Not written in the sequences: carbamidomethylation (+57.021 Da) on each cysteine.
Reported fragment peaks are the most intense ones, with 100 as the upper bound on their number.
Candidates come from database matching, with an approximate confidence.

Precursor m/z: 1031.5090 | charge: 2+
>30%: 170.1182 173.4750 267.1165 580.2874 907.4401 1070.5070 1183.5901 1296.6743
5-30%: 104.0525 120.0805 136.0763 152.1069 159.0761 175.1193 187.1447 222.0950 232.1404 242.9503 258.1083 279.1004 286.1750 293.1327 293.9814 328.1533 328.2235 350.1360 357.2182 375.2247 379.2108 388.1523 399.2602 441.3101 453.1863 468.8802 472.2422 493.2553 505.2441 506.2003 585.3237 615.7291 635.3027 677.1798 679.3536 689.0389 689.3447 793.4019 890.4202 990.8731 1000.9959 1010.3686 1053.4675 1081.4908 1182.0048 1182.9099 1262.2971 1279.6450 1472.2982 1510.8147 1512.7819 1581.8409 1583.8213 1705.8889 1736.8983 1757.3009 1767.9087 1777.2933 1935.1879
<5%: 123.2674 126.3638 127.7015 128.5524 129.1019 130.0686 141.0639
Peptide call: MYDAAK(+86.04)LLYNNVSNFGR (very likely, 90%)
Elemental formula: C92H140N24O28S
Precursor mass error: +2.2 ppm
Cleavages seen: 14 of 16
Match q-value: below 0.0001
Precursor neutral mass: 2061.003 Da
Stretches of unproven order: M1-Y2, D3-A4
Fragment ions: y1 at 175.1193 | y2 at 232.1404 | y3 at 379.2108 | y4 at 493.2553 | y5 at 580.2874 | y6 at 679.3536 | y7 at 793.4019 | y8 at 907.4401 | y9 at 1070.5070 | y10 at 1183.5901 | y11 at 1296.6743 | y12 at 1510.8147 | y13 at 1581.8409 | y15 at 1767.9087 | y8-NH3 at 890.4202 | y9-NH3 at 1053.4675 | y11-NH3 at 1279.6450 | a2 at 267.1165 | DAA internal at 258.1083 | YD internal at 279.1004 | AK(+86.04) internal at 286.1750 | K(+86.04)L internal at 328.2235 | YDA internal at 350.1360 | AK(+86.04)L internal at 399.2602 | K(+86.04)LL internal at 441.3101 | DAAK(+86.04) internal at 472.2422 | LYNN internal at 505.2441 | immonium M at 104.0525 | immonium F at 120.0805 | immonium Y at 136.0763

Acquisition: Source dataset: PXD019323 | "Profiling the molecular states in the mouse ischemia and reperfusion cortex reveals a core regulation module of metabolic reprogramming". Material from Mus musculus was analysed. Enzyme used for proteolysis: trypsin. Setup: Q Exactive Plus, HCD.